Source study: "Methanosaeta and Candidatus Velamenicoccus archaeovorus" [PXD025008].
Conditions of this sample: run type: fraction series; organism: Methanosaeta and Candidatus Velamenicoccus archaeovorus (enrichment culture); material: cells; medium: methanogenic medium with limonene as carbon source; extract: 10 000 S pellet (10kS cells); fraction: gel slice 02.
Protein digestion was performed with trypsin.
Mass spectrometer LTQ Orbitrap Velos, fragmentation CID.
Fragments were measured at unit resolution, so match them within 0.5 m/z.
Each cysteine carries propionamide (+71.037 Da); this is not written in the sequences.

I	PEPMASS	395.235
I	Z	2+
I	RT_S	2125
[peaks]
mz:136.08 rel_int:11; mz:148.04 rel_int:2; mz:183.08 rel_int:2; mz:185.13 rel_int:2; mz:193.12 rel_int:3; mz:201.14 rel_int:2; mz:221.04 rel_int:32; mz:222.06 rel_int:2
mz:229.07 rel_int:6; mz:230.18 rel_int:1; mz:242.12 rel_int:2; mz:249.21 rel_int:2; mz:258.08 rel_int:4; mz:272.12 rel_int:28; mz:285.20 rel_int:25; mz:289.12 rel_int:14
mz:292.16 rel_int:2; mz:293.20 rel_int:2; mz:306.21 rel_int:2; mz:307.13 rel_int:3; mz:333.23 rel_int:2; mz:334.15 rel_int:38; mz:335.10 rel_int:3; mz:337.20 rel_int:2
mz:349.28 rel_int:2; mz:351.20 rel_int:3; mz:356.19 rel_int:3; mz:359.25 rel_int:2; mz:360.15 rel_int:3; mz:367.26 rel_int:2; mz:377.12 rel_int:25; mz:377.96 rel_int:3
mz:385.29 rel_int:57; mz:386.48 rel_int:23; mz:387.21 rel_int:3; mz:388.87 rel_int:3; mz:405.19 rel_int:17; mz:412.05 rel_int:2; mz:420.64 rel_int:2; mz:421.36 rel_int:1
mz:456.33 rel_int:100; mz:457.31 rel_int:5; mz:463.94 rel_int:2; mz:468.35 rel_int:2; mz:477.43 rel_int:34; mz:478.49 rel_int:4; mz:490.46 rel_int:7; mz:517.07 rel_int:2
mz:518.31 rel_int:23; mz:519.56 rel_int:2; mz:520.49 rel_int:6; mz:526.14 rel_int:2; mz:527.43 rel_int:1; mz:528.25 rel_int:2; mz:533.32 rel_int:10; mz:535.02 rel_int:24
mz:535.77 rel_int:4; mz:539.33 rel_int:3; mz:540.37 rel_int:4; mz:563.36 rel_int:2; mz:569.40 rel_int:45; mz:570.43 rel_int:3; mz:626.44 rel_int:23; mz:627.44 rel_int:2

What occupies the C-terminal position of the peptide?
Arginine, R.

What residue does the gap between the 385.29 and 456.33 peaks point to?
With a residue mass of 71.04, alanine (A) matches the gap of 71.04.

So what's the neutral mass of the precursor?
First m/z − 1.00728, then × 2: 788.455 Da.

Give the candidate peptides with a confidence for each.
  YGLAIPR [0.99]

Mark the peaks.
ion	m/z
a2+	193.12
b2+	221.04
y2+	272.12
y5++	285.20
b3+	334.15
y3-H2O+	367.26
y3+	385.29
b4-H2O+	387.21
b4+	405.19
y4+	456.33
y4+ M+1	457.31
b5+	518.31
y5+	569.40
y5+ M+1	570.43
y6+	626.44
y6+ M+1	627.44

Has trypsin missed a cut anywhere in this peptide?
No missed sites.